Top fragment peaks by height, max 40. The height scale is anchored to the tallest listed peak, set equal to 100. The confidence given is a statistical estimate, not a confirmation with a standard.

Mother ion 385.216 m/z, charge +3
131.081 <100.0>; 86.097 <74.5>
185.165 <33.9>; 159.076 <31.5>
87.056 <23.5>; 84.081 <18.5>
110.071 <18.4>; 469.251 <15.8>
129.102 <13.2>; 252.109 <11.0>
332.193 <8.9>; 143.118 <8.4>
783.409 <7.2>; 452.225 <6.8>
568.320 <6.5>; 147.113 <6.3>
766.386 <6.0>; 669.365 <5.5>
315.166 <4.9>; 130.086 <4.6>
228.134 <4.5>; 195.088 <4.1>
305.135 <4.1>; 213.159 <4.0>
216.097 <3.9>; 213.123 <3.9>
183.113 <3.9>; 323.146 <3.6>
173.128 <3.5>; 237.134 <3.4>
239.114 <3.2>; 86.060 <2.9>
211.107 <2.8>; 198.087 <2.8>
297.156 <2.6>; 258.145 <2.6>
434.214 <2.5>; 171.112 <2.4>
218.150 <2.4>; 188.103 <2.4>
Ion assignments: 147.113 y1+; 218.150 y2+; 332.193 y3+; 469.251 y4+; 568.320 y5+; 669.365 y6+; 783.409 y7+; 159.076 b2+; 258.145 b3+; 129.102 y1-H2O+; 130.086 y1-NH3+; 315.166 y3-NH3+; 452.225 y4-NH3+; 766.386 y7-NH3+; 131.081 a2+; 143.118 int(AV-CO); 171.112 int(AV); 185.165 int(VI-CO); 188.103 int(NT-CO); 198.087 int(NT-H2O); 213.159 int(VI); 216.097 int(NT); 228.134 int(IN); 237.134 int(VH); 252.109 int(HN); 323.146 int(HNA); 84.081 K-NH3 immonium; 86.097 L/I immonium; 87.056 N immonium; 110.071 H immonium
Putative IDs:
  SAVINTVHNAK (prob. 99%)
Calculated mass: 1152.6251 Da
Intensity explained: 93%
Cleavages seen: 9 of 10
Protein's organism: Priestia megaterium
Stretches of unproven order: S1-A2

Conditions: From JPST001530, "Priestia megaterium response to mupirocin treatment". Derived from Priestia megaterium NBRC 15308 = ATCC 14581. The study examines the expression of two isoleucyl-tRNA synthetase genes (ileS1, constitutive; ileS2, stress-induced and conferring mupirocin resistance) in Priestia megaterium. Cells were grown under control conditions and with mupirocin, and their proteomes were analysed. Sample conditions: strain: NBRC 15308 (ATCC 14581). Digestion enzyme: trypsin. For these measurements the instrument was Q Exactive.